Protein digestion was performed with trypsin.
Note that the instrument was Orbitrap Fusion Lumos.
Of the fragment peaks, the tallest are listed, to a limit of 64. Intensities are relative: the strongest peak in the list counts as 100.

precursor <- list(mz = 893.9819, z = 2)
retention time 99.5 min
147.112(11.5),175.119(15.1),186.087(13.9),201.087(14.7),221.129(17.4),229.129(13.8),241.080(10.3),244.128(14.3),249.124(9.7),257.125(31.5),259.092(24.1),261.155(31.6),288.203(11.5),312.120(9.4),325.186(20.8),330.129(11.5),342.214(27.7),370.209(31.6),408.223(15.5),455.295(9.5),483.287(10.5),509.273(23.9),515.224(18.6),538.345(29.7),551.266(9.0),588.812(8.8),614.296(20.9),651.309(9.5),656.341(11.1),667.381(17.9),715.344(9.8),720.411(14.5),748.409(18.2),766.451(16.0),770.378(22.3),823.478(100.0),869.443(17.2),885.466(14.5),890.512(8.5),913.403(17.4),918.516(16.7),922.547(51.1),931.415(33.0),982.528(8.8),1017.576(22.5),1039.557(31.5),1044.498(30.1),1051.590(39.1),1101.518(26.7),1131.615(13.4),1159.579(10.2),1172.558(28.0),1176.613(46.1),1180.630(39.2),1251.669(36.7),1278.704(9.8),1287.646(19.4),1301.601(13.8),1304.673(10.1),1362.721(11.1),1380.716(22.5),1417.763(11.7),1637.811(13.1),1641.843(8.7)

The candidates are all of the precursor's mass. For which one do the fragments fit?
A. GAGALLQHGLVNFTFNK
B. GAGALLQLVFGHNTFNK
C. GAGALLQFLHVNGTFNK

A: GAGALLQHGLVNFTFNK.

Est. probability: 99%
Peak annotations:
147.112: y1
186.087: b3
229.129: a4
244.128: y2-NH3
257.125: b4
261.155: y2
342.214: a5
370.209: b5
408.223: y3
455.295: a6
483.287: b6
509.273: y4
588.812: y10++
656.341: y5
720.411: a8
748.409: b8
770.378: y6
869.443: y7
885.466: precursor-NH3++
918.516: b10
982.528: y8
1017.576: b11
1039.557: y9
1131.615: b12
1159.579: y10-NH3
1176.613: y10
1278.704: b13
1287.646: y11-NH3
1304.673: y11
1362.721: b14-NH3
1417.763: y12